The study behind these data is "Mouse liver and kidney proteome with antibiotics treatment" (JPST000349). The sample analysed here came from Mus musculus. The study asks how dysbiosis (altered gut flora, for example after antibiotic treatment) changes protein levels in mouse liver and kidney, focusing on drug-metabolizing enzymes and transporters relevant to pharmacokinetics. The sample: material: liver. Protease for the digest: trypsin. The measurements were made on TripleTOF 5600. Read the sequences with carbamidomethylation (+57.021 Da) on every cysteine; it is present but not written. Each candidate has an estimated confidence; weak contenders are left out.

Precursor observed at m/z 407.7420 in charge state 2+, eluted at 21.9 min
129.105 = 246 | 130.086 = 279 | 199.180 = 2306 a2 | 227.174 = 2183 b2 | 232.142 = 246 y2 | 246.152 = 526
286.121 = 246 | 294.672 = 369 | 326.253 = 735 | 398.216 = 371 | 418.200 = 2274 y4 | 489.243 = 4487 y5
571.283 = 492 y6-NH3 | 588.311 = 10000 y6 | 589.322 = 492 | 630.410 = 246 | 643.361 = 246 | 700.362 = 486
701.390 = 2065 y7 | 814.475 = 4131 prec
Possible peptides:
1. LLVAGEGR: confident, 99%
Chemical formula: C35H63N11O11
Precursor error: -1.7 ppm
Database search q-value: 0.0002
Protein: Alanine aminotransferase 1 (Gpt, Q8QZR5)
Species: Mus musculus
Residues whose order the peaks leave open: G5-E6, G7-R8